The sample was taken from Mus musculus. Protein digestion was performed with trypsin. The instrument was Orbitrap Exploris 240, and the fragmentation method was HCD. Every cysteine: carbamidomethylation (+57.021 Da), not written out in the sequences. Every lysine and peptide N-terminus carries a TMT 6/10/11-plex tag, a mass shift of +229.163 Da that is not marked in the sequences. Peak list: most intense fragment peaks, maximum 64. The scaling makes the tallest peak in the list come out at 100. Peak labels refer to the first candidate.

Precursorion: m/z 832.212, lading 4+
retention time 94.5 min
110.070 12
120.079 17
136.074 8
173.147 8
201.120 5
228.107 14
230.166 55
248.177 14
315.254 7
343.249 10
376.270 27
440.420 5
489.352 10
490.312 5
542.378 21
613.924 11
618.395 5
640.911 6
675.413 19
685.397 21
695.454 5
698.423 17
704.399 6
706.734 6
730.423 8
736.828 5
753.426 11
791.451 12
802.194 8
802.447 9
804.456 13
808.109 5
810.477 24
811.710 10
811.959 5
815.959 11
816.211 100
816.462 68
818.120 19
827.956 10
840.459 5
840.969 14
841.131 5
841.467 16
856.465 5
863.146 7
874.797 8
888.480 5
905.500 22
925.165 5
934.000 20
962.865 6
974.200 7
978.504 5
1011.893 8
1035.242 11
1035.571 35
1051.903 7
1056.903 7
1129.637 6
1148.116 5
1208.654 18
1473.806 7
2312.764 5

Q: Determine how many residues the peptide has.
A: Residues: 22.

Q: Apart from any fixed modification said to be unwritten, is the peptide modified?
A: Yes. Modification(s): oxidation on M3.

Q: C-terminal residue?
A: That is lysine (K).

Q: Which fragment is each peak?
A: 376.270 is y1 +K, 489.352 is y2 +L, 618.395 is y3 +E, 675.413 is y4 +G, 804.456 is y5 +E, 905.500 is y6 +T, 1208.654 is y9 +GFV, 840.969 is y11²⁺ +KD, 934.000 is y13²⁺ +AD, 818.120 is y16³⁺ +KID, 856.465 is y17³⁺ +D, 343.249 is b1 +L, 730.423 is b9²⁺, 706.734 is b13³⁺, 841.467 is b17³⁺, 888.480 is y6-NH3, 695.454 is b5-CH4SO, 810.477 is b6-CH4SO, 315.254 is a1, 816.211 is parent-CH4SO⁴⁺, 827.956 is parent-NH3⁴⁺, 120.079 is Imm-F, 230.166 is cleaved tag, 816.462 is parent-CH4SO⁴⁺ 13C

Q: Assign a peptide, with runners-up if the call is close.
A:
  LGM[Oxidation]IVDKIDADKDGFVTEGELK - 99%

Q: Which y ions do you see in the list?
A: y1, y2, y3, y4, y5, y6, y9, y11, y13, y16 and y17.

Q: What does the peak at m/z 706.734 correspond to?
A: The peak at m/z 706.734 belongs to b13³⁺, i.e. the first 13 residues (LGMIVDKIDADKD), charge 3+.

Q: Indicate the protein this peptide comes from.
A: Calumenin (Calu, Q6XLQ8), residues 73 to 94.